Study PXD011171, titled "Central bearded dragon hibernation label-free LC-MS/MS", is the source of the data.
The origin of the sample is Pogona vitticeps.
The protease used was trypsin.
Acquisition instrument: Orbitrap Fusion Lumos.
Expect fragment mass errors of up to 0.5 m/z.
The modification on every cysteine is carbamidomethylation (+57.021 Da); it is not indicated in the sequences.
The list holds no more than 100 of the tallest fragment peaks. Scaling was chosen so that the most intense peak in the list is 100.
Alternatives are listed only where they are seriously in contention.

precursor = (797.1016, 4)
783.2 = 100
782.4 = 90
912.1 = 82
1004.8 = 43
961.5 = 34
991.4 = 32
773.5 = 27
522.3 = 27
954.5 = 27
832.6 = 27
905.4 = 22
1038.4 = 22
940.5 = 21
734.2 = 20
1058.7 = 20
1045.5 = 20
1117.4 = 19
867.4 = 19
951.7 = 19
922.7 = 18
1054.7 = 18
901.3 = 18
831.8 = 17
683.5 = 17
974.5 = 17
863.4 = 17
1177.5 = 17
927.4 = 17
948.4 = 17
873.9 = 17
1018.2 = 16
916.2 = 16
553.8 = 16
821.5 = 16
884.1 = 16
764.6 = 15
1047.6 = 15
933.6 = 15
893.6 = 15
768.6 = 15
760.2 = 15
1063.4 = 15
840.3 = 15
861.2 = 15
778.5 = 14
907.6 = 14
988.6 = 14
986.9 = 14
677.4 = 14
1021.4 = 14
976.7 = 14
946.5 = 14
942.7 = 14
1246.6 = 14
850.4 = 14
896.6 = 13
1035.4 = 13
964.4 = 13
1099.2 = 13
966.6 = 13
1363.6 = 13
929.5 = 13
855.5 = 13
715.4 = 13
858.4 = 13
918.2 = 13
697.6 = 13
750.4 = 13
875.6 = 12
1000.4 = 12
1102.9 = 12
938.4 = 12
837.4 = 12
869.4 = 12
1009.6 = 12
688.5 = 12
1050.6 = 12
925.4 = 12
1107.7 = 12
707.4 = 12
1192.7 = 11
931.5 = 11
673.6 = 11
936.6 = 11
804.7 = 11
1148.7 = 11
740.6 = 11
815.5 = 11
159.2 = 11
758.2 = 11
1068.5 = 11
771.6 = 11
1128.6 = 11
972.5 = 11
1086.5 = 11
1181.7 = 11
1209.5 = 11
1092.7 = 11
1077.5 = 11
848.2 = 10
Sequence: KSDCGEWQWSVCVPTSGDCGLGTREGTR (confidence 99%)
Modified residues: only the fixed ones
Formula: C130H201N41O47S3
Calculated mass: 3184.3761 Da
Bonds covered: 9 of 27
Protein's organism: Pogona vitticeps
Stretches of unproven order: K1-W7, C12-V13, T15-S16, G17-C19, G20-R28
Fragment annotation: Imm-W 159.2; y14++ 734.2; y15++ 782.4; b7 863.4; y17++ 912.1; y9-NH3 929.5; y9 946.5; b16++ 954.5; y18++ 961.5; b8 991.4; b27+++ or y19++ 1004.8; b9 1177.5; b11 1363.6